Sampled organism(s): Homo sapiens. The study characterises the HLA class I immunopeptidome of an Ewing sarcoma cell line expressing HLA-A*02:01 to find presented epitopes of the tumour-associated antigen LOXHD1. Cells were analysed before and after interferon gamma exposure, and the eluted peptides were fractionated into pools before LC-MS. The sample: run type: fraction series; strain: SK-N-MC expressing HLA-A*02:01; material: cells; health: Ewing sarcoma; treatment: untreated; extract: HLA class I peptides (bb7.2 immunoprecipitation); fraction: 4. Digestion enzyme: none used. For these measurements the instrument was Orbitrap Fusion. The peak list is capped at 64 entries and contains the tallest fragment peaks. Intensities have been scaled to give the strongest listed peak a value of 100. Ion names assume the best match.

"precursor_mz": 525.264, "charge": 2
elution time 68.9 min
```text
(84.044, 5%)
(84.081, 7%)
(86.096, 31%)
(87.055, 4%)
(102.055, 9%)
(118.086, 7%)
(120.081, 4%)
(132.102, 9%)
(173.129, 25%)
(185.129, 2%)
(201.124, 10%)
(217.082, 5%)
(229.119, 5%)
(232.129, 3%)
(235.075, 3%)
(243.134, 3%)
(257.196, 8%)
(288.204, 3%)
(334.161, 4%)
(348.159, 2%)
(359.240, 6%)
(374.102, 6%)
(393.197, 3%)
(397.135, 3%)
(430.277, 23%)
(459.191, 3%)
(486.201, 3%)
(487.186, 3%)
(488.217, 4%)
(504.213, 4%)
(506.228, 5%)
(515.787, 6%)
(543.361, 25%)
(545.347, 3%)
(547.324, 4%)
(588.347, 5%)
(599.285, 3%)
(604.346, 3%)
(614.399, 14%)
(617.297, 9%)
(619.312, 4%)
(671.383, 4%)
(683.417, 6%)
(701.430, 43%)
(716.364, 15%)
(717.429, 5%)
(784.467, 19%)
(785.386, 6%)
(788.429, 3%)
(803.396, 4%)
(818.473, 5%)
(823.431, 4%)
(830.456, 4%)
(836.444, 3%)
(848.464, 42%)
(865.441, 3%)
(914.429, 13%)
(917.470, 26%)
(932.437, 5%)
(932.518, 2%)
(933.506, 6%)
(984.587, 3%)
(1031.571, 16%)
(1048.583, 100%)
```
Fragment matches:
118.086 y1
334.161 y3
504.213 b4
617.297 b5
716.364 b6
803.396 b7
932.437 b8
229.119 y2-H2O
374.102 b3-NH3
486.201 b4-H2O
487.186 b4-NH3
599.285 b5-H2O
785.386 b7-H2O
914.429 b8-H2O
84.044 immonium E-H2O
86.096 immonium L/I
102.055 immonium E
Ranked matches:
1) QM(ox)DIIVSEV 99%
Chemical formula: C44H76N10O17S | Calculated monoisotopic mass: 1048.5111 Da | Matched intensity: 21% | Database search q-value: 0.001 | Measured neutral mass: 1048.513 Da
Further peaks fit a co-eluting peptide: SLM(ox)SALAARL [z=2] - y1 132.102, b2 201.124, y2 288.204, b3 348.159, y3 359.240, y4 430.277, b5 506.228, y5 543.361, y6 614.399, b6 619.312, y7 701.430, y8 848.464